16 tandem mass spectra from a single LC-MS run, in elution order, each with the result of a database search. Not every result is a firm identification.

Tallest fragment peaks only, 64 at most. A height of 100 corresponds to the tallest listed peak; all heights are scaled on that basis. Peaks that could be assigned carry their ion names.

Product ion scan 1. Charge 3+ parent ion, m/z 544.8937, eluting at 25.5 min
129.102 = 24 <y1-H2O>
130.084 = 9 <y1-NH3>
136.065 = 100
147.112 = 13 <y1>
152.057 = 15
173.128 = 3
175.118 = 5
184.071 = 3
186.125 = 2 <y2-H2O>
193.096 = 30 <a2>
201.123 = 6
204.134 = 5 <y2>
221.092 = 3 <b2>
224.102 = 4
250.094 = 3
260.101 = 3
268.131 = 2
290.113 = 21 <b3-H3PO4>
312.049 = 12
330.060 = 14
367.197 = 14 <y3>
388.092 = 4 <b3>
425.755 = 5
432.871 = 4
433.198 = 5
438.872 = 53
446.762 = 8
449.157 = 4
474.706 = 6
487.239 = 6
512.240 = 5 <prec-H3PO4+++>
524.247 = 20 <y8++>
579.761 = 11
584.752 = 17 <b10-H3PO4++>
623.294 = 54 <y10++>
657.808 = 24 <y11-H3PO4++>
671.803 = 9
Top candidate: GYS(+79.97)PTHREEEYGK
Reliability: firm, 99%

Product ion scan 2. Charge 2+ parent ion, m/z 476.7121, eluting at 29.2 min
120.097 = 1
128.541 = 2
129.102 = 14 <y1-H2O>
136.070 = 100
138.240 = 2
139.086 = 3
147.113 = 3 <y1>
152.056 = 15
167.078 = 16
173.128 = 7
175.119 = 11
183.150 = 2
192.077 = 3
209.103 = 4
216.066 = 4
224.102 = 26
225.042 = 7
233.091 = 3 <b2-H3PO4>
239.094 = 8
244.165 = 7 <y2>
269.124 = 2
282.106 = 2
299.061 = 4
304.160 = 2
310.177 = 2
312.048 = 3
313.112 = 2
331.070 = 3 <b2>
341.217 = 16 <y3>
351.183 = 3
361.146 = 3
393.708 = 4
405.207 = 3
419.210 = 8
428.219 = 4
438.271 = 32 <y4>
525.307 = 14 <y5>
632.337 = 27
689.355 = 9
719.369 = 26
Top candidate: YS(+79.97)PSPPPK
Reliability: firm, 99%

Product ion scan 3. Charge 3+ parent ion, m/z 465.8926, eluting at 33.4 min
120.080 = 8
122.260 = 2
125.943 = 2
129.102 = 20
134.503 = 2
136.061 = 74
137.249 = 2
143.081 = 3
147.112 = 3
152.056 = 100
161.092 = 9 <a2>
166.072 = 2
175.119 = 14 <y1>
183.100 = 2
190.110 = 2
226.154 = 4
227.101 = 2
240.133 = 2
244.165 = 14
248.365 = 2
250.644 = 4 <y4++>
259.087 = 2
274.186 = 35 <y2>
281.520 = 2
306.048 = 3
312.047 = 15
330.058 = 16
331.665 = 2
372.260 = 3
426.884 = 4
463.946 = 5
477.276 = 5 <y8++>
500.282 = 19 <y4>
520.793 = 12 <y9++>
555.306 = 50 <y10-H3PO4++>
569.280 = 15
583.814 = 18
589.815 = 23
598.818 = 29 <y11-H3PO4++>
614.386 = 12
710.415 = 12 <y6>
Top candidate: TSS(+79.97)SSRPLPEVR
Reliability: good, 95%

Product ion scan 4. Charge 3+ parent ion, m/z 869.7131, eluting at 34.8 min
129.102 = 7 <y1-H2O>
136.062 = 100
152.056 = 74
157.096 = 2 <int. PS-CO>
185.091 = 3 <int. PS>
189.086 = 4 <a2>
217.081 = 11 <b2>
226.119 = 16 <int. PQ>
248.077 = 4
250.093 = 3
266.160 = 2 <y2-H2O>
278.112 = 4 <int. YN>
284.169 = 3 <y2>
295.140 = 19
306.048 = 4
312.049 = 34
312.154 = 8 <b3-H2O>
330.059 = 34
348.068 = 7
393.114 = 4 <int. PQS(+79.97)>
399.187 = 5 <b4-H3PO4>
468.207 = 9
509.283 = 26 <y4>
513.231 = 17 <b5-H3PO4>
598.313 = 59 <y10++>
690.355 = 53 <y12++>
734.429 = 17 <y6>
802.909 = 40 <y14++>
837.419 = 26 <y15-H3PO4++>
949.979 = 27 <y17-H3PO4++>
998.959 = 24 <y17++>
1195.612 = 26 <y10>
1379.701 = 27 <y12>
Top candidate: DTLS(+79.97)NPQS(+79.97)PQPSPYNSPKPQHK
Reliability: good, 85%

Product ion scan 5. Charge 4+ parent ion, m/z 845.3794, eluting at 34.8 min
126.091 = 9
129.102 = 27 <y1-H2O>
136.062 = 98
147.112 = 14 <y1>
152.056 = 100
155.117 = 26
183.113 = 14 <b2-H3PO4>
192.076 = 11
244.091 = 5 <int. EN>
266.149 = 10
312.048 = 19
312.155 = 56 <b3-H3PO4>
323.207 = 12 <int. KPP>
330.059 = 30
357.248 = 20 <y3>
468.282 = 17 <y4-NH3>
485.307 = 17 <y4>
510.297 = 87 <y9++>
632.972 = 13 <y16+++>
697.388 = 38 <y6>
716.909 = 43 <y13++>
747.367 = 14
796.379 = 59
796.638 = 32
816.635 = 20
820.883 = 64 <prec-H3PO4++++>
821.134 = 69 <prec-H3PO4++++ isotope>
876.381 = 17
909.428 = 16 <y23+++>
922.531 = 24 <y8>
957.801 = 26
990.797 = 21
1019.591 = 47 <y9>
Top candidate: S(+79.97)LENETLNKEEDC(+57.02)HS(+79.97)PTSKPPKPDQPLK
Reliability: fair, 75%
Other possibilities: S(+79.97)LENET(+79.97)LNKEEDC(+57.02)HSPTSKPPKPDQPLK (speculative, 15%)
Same sequence; the site is what is uncertain.

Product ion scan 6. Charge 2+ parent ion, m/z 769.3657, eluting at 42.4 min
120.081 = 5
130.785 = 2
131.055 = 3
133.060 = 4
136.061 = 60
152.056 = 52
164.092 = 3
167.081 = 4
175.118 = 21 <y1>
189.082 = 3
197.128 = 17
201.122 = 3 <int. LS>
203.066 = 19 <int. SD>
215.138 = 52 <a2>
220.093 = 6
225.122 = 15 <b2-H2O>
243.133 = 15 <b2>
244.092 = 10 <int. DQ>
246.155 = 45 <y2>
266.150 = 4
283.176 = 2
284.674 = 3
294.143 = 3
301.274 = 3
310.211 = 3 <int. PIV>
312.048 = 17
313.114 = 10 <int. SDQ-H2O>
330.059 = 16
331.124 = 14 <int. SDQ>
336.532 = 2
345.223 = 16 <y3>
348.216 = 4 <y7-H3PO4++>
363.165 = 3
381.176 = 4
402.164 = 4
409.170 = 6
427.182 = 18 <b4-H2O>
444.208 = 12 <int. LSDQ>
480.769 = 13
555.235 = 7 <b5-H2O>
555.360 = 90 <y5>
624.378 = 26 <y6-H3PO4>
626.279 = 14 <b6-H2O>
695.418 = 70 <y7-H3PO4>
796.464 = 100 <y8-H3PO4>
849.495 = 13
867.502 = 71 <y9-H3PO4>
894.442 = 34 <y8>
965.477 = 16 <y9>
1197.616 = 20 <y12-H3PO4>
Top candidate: ELSDQATAS(+79.97)PIVAR
Reliability: firm, 99%

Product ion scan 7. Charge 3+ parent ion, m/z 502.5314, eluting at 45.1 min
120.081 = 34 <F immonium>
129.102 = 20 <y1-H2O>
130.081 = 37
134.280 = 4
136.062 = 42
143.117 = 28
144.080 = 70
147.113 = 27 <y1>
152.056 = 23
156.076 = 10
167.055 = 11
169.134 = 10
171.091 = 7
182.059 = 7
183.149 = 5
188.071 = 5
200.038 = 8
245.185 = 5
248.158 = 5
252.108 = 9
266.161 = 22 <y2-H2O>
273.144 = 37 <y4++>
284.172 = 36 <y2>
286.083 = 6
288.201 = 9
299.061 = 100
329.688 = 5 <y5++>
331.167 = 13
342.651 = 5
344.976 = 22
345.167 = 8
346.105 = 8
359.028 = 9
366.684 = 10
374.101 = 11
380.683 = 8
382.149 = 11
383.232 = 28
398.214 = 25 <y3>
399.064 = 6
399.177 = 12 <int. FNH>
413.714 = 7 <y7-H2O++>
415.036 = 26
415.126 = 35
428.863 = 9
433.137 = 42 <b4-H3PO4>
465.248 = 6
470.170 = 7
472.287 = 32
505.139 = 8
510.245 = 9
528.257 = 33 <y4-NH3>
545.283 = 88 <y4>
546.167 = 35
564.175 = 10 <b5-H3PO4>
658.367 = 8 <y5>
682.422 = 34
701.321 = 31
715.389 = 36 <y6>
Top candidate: S(+79.97)SM(+15.99)EMEGIFNHK
Reliability: tentative, 50%
Other possibilities: SS(+79.97)M(+15.99)EMEGIFNHK (speculative, 30%); S(+79.97)SMEM(+15.99)EGIFNHK (speculative, 15%)
Same sequence; the site is what is uncertain.

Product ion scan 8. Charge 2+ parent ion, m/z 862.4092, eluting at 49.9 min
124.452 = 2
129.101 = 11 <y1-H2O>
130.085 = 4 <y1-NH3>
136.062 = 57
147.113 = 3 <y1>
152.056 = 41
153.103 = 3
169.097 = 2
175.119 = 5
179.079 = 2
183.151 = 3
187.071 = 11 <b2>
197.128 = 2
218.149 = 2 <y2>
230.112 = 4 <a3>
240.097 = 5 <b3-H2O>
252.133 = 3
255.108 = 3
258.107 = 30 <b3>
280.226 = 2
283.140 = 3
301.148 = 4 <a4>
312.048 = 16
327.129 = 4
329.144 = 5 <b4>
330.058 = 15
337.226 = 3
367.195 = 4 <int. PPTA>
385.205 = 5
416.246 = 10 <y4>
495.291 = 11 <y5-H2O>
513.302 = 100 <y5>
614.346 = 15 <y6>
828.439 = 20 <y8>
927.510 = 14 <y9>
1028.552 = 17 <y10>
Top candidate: ADAASS(+79.97)LTVDVTPPTAK
Reliability: tentative, 50%
Other possibilities: ADAAS(+79.97)SLTVDVTPPTAK (tentative, 45%)
Same sequence; the site is what is uncertain.

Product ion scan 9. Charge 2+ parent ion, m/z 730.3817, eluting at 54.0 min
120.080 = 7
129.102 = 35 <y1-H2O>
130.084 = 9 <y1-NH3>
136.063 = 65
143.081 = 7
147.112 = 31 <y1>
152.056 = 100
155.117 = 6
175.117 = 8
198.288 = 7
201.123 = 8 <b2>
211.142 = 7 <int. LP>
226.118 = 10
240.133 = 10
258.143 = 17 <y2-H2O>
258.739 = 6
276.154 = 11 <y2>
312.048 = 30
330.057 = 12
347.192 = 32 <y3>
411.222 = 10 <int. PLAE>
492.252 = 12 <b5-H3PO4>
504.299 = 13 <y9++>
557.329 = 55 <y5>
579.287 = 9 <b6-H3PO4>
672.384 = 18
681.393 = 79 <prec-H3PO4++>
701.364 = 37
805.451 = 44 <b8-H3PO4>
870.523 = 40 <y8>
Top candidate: SLT(+79.97)AHSLLPLAEK
Reliability: fair, 75%
Other possibilities: S(+79.97)LTAHSLLPLAEK (speculative, 25%)
Same sequence; the site is what is uncertain.

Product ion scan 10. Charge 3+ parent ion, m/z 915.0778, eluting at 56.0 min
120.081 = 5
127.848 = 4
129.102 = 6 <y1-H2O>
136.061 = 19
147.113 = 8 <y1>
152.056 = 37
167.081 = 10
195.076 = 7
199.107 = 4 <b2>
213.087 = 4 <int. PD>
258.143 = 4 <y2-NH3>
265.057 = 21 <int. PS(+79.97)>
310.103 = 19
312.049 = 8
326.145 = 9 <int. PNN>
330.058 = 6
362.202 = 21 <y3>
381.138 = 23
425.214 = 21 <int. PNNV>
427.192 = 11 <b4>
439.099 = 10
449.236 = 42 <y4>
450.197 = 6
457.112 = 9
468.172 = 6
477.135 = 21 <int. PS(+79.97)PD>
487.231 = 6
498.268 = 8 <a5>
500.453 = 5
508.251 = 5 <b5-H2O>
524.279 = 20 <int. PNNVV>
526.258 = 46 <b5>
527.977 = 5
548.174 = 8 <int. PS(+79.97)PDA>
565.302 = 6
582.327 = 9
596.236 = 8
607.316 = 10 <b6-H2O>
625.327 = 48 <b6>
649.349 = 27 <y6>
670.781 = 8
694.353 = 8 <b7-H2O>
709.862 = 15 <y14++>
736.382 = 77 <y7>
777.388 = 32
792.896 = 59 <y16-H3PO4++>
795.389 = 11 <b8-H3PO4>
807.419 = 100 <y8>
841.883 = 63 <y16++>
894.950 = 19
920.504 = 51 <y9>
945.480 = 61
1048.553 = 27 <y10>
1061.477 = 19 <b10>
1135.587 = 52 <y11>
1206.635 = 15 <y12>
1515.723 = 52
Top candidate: TPNNVVST(+79.97)PAPS(+79.97)PDASQLASSLSSQK
Reliability: fair, 80%
Other possibilities: TPNNVVS(+79.97)TPAPS(+79.97)PDASQLASSLSSQK (speculative, 15%)
Same sequence; the site is what is uncertain.

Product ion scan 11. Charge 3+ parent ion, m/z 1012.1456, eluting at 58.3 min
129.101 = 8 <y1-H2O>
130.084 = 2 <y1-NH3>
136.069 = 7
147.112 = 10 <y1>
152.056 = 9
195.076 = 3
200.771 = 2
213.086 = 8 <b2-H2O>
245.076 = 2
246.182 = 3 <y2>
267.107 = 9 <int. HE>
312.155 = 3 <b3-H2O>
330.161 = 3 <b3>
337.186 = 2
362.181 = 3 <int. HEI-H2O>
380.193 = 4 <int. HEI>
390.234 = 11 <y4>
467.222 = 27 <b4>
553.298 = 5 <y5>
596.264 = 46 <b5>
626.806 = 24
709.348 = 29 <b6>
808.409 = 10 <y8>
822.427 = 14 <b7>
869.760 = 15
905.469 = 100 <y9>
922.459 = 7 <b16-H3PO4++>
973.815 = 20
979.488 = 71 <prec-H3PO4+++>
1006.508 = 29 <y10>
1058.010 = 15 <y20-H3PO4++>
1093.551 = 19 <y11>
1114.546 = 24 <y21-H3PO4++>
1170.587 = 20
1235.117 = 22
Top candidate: (+42.01)-STVHEILC(+57.02)KLS(+79.97)LEGDHSTPPSAYGSVK
Reliability: good, 95%

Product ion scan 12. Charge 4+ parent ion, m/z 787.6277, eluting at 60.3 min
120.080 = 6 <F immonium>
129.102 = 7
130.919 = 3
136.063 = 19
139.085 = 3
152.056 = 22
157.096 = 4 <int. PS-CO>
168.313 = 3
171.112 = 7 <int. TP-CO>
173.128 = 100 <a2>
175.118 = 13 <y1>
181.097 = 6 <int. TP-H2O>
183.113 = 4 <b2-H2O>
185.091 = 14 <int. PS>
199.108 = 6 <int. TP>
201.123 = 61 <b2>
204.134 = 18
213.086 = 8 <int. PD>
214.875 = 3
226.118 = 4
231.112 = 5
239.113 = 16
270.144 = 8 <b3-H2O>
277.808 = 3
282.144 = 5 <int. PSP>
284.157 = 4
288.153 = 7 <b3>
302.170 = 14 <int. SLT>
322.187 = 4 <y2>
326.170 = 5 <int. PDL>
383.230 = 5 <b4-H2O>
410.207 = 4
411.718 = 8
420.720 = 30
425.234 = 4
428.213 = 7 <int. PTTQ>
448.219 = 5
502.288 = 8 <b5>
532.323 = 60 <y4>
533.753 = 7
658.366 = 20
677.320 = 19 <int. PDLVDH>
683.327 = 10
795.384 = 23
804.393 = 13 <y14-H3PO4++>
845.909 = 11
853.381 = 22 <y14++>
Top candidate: TVSLTPSPTTQVETPDLVDHDNTS(+79.97)PLFR
Reliability: fair, 75%
Other possibilities: TVSLTPSPTTQVETPDLVDHDNT(+79.97)SPLFR (speculative, 10%)
Same sequence; the site is what is uncertain.

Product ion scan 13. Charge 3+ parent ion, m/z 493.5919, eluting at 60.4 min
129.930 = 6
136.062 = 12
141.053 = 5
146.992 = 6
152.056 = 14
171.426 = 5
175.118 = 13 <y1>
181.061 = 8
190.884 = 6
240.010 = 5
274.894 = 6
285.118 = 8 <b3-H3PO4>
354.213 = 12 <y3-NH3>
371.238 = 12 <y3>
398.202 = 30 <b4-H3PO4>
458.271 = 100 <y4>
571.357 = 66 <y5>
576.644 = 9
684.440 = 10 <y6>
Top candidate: S(+79.97)QSLPTTLLSPVR
Reliability: fair, 65%
Other possibilities: SQS(+79.97)LPTTLLSPVR (speculative, 35%)
Same sequence; the site is what is uncertain.

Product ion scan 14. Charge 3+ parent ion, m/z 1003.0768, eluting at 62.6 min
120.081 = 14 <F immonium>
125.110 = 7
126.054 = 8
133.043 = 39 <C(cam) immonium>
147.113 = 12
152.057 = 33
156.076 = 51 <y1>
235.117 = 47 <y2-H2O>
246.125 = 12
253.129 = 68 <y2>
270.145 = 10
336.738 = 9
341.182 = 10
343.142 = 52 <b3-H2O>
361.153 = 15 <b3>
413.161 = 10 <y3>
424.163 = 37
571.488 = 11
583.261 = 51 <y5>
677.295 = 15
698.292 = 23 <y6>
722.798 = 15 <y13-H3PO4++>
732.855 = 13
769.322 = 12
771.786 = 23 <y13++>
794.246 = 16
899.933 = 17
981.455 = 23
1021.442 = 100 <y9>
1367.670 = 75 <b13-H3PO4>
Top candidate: LSC(+57.02)LFAGPHSTLT(+79.97)PPC(+57.02)S(+79.97)PPEDGLC(+57.02)PH
Reliability: tentative, 40%
Other possibilities: LSC(+57.02)LFAGPHS(+79.97)TLTPPC(+57.02)S(+79.97)PPEDGLC(+57.02)PH (speculative, 30%); LSC(+57.02)LFAGPHST(+79.97)LTPPC(+57.02)S(+79.97)PPEDGLC(+57.02)PH (speculative, 20%)
Same sequence; the site is what is uncertain.

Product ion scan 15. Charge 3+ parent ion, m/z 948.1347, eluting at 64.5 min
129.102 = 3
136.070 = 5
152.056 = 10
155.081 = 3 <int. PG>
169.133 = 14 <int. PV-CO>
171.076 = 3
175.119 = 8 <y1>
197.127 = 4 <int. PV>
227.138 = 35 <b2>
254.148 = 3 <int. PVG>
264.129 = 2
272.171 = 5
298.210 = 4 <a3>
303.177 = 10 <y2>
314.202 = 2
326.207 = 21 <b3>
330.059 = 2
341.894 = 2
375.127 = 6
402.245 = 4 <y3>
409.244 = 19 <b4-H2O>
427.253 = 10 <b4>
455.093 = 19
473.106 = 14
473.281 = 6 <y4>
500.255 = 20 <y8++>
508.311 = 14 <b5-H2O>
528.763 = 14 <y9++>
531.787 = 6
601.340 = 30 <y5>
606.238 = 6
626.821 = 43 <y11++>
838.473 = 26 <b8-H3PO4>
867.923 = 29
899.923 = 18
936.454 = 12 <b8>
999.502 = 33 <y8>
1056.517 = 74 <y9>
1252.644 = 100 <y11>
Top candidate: (+42.01)-ALVTVSRS(+79.97)PPGSGASTPVGPWDQAVQR
Reliability: fair, 70%
Other possibilities: (+42.01)-ALVTVS(+79.97)RSPPGSGASTPVGPWDQAVQR (speculative, 15%)
Same sequence; the site is what is uncertain.

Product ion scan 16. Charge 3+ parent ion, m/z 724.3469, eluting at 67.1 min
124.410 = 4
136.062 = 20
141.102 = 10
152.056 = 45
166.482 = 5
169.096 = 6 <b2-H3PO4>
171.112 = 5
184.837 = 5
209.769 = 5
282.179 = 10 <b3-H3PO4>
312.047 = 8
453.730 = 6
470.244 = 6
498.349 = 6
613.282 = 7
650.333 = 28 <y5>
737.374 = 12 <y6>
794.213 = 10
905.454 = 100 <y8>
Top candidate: S(+79.97)VLC(+57.02)STPTINIPASPFMQK
Reliability: fair, 65%
Other possibilities: SVLC(+57.02)ST(+79.97)PTINIPASPFMQK (speculative, 15%); SVLC(+57.02)S(+79.97)TPTINIPASPFMQK (speculative, 5%)
Same sequence; the site is what is uncertain.

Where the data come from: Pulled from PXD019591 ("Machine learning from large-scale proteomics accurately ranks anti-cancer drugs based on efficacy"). Biological source: Homo sapiens. Sample conditions: material: cancer cell line. Protein cleavage by trypsin. Which instrument? Q Exactive Plus.